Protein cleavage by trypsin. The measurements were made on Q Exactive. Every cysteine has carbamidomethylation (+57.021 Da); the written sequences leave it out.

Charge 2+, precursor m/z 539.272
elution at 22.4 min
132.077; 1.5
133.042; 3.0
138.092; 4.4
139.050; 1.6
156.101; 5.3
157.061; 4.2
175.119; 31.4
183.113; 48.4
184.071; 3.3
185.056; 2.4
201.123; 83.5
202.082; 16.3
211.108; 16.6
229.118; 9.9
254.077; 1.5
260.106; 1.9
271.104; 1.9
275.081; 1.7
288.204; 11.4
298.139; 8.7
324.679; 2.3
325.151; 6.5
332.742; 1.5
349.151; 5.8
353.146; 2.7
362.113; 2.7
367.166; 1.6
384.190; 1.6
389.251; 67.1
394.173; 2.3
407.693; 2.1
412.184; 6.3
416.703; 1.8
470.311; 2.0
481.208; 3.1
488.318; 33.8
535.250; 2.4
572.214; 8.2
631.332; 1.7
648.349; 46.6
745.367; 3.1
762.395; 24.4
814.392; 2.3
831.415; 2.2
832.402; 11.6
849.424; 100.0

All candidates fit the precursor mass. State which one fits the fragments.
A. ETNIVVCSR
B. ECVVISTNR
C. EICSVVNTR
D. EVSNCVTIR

Answer: D
Matched b and y fragment ions: 1 for A, 1 for B, 1 for C and 9 for D.

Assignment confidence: secure, 99%
Fragment matches:
ion	m/z
imm(C(cam))	133.04
y1	175.12
int(SN-H2O)	184.07
a2	201.12
int(SN)	202.08
b2-H2O	211.11
b2	229.12
int(CV)	260.11
int(NC)	275.08
y2	288.20
b3-H2O	298.14
y5(2+)	324.68
int(SNC)	362.11
y3	389.25
b4-H2O	412.18
y7-NH3(2+)	416.70
y4-H2O	470.31
y4	488.32
b5-H2O	572.21
y5	648.35
y6-NH3	745.37
y6	762.40
y7-H2O	831.42
y7-NH3	832.40
y7	849.42